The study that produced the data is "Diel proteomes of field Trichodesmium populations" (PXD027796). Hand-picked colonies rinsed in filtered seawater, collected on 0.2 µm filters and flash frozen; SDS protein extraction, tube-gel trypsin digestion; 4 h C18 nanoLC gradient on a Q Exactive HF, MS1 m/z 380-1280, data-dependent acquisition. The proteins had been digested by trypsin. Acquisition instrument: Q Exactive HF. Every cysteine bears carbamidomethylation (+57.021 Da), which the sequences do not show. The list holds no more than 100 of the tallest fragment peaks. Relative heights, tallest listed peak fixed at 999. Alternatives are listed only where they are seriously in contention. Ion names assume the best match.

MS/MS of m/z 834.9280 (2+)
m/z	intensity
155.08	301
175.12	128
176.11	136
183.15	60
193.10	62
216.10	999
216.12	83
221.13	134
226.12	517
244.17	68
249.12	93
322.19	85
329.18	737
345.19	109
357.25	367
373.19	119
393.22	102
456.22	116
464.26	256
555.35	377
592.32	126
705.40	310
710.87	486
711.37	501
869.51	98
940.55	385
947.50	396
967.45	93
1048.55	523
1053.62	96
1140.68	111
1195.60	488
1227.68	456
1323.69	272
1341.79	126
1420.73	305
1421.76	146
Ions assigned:
- y1 +R, 175.12
- y2 +F, 322.19
- y3 +A, 393.22
- y4 +A, 464.26
- y5 +Q, 592.32
- y6 +I, 705.40
- y8 +NQ, 947.50
- y9 +T, 1048.55
- y12 +GAF, 1323.69
- y13 +P, 1420.73
- y13^2, 710.87
- b2 +FT, 249.12
- b5-H2O, 456.22
- a2, 221.13
- int PGA, 226.12
- int PGAF, 373.19
- y13^2 M+1, 711.37
Interpretation: FTPGAFTNQIQAAFR
Chance of being right: 99%
PTMs: none
Formula: C77H113N21O21
Error: -0.3 ppm
Share of listed intensity explained: 46%
Backbone bonds with an ion: 10 of 14
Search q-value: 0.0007
Neutral mass: 1667.841 Da